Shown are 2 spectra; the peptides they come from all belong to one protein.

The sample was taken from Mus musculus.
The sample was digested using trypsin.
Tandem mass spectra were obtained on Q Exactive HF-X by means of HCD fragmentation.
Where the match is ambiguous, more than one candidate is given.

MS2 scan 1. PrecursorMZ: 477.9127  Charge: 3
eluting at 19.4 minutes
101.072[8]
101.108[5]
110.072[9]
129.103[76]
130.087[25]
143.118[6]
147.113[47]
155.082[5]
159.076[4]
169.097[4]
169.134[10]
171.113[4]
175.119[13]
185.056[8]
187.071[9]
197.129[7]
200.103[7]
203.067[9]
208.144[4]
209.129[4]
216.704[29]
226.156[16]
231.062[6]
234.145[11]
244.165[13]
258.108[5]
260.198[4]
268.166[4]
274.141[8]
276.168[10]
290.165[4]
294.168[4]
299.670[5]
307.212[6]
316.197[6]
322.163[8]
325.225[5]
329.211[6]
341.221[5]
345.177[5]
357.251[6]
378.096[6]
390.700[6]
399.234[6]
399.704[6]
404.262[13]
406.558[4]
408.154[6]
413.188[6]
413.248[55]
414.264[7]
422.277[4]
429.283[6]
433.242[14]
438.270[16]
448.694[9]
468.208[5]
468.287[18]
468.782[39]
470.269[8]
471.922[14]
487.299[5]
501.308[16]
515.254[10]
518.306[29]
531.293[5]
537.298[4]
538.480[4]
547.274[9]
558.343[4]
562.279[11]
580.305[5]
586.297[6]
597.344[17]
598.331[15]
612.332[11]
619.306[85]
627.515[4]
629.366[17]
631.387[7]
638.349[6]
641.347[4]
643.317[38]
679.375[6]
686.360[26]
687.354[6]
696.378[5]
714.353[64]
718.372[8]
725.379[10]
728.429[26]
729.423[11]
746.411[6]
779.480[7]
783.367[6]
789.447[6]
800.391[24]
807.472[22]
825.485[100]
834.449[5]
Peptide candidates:
#1 ARSAEAGAVGEAQSK | 99%
Fragment assignments: Q immonium at 101.072 | K immonium at 101.108 | y1-H2O+ at 129.103 | y1-NH3+ at 130.087 | y1+ at 147.113 | int(AGA) at 200.103 | y2+ at 234.145 | int(EAG) at 258.108 | b7++ at 322.163 | y3-NH3+ at 345.177 | y4+ at 433.242 | b5+ at 515.254 | y5+ at 562.279 | b6+ at 586.297 | y6+ at 619.306 | b7+ at 643.317 | a8+ at 686.360 | b8+ at 714.353 | y7+ at 718.372

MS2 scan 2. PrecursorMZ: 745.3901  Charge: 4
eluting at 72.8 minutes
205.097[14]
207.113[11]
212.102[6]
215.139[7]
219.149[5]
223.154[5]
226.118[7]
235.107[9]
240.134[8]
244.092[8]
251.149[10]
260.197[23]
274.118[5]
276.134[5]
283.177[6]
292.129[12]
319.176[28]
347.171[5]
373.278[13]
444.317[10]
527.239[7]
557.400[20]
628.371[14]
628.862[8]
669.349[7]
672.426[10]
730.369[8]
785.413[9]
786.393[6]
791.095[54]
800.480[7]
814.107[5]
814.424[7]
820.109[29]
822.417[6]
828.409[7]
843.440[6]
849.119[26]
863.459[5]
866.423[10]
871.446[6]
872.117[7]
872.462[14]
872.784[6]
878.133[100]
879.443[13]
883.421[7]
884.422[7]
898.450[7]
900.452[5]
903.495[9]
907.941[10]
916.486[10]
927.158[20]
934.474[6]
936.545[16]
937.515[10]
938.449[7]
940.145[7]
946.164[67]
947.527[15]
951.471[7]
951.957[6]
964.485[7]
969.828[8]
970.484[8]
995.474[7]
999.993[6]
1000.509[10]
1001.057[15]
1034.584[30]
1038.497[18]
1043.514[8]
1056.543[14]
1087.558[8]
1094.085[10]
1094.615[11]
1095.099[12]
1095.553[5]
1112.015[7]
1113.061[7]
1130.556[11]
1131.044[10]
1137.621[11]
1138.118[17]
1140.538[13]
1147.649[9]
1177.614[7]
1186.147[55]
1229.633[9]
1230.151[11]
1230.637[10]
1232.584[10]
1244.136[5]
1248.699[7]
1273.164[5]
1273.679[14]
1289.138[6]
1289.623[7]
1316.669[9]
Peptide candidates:
#1 AAGFSSSPSWEGRKGPQTLSFQDIALLK | 99%
Fragment assignments: int(GF) at 205.097 | int(FS-CO) at 207.113 | int(TL) at 215.139 | int(PQ) at 226.118 | int(FS) at 235.107 | int(QD) at 244.092 | y2+ at 260.197 | int(SW) at 274.118 | int(FQ) at 276.134 | int(KGP) at 283.177 | int(GFS) at 292.129 | a4+ at 319.176 | b4+ at 347.171 | y3+ at 373.278 | y4+ at 444.317 | y5+ at 557.400 | y6+ at 672.426 | y21+++ at 791.095 | y7+ at 800.480 | y22+++ at 820.109 | y23+++ at 849.119 | y24+++ at 878.133 | b18-NH3++ at 907.941 | y25+++ at 927.158 | y17++ at 936.545 | y26+++ at 946.164 | b19-NH3++ at 964.485 | y27+++ at 969.828 | y18++ at 1001.057 | y9+ at 1034.584 | y19++ at 1094.085 | y20++ at 1137.621 | y20++ 13C at 1138.118 | y21-NH3++ at 1177.614 | y21++ at 1186.147 | y11+ at 1248.699 | y23++ at 1273.164 | y24++ at 1316.669

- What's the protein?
  ATP-dependent RNA helicase DHX29 (Dhx29, Q6PGC1).

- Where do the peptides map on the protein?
  ARSAEAGAVGEAQSK (25-39), AAGFSSSPSWEGRKGPQTLSFQDIALLK (1186-1213).

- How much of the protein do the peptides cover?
  Coverage by residue: 43 of 1365 (3%).